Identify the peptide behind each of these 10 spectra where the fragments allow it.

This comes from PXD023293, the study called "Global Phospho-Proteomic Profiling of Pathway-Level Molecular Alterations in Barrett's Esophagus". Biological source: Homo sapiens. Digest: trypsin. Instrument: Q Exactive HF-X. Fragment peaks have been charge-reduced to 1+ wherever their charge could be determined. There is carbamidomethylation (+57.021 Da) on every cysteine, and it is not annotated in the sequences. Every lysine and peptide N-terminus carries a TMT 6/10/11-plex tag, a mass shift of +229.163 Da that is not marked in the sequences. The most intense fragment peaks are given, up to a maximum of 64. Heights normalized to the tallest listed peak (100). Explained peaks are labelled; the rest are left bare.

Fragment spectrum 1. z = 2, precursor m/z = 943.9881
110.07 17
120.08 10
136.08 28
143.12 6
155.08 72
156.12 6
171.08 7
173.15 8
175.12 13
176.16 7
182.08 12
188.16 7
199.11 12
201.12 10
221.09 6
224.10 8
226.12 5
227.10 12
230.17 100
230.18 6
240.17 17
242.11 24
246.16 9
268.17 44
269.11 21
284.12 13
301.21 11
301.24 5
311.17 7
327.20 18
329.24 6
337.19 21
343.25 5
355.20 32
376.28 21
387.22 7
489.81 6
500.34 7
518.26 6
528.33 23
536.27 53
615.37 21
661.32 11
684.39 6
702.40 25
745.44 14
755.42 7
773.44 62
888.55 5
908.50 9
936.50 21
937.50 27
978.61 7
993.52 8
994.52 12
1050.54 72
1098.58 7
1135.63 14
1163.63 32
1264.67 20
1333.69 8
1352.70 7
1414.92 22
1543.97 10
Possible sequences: none found
Neutral mass: 1885.962 Da

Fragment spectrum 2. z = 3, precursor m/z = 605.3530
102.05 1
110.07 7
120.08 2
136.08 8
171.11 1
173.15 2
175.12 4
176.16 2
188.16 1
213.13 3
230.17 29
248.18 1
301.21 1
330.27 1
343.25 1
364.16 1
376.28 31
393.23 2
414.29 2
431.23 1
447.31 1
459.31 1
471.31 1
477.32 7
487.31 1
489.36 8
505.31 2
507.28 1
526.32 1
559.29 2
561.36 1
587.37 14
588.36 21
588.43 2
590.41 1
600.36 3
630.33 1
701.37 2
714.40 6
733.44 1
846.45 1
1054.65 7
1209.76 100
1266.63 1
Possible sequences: unknown
Neutral mass: 1813.037 Da

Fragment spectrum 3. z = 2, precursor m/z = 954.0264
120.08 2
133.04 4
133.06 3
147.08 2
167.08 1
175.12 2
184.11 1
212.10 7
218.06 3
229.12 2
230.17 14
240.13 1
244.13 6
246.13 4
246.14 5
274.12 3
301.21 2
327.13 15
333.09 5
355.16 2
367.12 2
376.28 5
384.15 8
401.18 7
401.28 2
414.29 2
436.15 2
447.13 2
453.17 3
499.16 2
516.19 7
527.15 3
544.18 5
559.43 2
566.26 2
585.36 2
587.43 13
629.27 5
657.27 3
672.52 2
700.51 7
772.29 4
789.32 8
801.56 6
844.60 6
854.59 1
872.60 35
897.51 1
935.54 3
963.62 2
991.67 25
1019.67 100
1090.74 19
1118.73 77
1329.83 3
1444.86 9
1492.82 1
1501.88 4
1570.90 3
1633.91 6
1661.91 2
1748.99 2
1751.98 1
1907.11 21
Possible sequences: unidentified
Neutral mass: 1906.038 Da

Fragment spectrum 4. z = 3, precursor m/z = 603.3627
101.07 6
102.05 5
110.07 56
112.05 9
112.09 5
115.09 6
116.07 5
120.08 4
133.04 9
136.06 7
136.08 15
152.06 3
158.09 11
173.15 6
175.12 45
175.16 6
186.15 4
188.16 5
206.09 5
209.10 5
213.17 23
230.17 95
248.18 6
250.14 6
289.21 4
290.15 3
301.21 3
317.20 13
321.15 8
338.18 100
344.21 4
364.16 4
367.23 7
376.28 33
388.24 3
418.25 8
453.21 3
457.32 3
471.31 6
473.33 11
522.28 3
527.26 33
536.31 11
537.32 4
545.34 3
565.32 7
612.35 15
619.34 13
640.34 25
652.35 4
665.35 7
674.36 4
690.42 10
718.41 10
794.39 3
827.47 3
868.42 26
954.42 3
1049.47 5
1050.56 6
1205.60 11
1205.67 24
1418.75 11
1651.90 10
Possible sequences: no reliable match
Neutral mass: 1807.066 Da

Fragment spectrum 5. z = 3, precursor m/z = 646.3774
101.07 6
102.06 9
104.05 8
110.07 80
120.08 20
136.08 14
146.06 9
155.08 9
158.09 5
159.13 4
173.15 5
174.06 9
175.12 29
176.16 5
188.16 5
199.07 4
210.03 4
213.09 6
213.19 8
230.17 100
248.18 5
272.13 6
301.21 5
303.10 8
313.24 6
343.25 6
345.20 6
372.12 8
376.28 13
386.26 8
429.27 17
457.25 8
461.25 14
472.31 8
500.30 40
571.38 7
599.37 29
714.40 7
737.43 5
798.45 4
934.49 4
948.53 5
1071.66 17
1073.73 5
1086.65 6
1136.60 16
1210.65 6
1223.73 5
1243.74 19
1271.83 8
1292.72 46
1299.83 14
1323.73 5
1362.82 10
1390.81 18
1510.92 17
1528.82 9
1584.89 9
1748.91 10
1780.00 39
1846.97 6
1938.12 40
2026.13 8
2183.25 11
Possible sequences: no peptide assigned
Neutral mass: 1936.110 Da

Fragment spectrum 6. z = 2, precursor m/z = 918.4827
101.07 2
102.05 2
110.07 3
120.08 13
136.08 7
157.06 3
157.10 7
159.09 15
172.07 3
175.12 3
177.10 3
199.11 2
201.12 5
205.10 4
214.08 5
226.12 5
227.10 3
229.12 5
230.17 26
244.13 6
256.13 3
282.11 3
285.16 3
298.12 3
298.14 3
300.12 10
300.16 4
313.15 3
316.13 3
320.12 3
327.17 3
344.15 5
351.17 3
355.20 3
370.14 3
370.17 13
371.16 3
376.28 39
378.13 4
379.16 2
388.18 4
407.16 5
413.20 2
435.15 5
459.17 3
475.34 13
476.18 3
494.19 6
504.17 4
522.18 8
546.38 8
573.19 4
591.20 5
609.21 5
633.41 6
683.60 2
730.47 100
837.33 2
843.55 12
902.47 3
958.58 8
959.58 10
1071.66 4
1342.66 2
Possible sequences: no peptide assigned
Neutral mass: 1834.951 Da

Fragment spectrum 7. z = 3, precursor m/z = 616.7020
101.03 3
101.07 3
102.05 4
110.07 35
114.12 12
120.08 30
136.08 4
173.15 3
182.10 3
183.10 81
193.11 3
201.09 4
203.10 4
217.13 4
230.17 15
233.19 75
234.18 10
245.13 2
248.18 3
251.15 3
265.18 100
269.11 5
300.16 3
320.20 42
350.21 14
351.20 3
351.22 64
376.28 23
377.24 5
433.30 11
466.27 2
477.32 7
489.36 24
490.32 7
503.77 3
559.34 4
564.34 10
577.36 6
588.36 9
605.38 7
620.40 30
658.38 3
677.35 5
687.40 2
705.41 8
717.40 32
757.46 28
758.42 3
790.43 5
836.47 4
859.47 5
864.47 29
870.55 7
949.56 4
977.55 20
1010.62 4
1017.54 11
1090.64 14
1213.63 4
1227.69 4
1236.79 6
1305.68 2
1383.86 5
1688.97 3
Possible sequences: not identified
Neutral mass: 1847.084 Da

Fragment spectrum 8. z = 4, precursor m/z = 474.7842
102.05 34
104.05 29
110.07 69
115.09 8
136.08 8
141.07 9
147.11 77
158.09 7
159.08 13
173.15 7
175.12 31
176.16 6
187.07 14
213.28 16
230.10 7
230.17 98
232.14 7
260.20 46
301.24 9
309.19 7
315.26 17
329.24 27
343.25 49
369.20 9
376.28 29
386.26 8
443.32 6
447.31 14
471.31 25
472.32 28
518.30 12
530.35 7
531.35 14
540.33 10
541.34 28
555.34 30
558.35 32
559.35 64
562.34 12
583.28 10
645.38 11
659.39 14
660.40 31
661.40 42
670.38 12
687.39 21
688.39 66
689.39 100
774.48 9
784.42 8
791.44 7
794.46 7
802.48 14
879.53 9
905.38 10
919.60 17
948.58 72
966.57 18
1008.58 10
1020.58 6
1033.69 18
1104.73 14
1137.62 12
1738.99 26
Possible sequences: no reliable match
Neutral mass: 1895.108 Da

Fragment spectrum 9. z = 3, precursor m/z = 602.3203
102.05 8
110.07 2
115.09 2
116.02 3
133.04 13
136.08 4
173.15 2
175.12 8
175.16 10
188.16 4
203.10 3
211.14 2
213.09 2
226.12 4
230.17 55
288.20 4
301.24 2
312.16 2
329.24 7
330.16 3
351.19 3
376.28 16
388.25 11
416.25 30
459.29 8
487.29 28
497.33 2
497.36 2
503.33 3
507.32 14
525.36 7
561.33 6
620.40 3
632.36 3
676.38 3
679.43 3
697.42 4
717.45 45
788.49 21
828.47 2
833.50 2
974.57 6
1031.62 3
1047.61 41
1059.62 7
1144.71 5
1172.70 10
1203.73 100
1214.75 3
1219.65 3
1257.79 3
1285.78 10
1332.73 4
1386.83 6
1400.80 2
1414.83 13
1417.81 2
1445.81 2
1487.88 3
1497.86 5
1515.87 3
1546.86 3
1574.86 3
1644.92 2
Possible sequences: none found
Neutral mass: 1803.939 Da

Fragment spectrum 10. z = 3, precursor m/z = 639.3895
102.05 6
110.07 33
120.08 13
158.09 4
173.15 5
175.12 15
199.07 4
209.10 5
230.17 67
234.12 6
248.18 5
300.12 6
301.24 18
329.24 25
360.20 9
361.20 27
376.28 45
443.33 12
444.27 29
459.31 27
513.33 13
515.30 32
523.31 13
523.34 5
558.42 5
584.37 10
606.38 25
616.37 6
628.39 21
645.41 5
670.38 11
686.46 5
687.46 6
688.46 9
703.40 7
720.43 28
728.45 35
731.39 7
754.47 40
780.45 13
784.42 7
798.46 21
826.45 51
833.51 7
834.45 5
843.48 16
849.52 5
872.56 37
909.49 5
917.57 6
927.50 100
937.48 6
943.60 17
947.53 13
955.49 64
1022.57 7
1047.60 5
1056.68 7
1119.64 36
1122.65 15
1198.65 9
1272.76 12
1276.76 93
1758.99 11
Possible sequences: unknown
Neutral mass: 1915.147 Da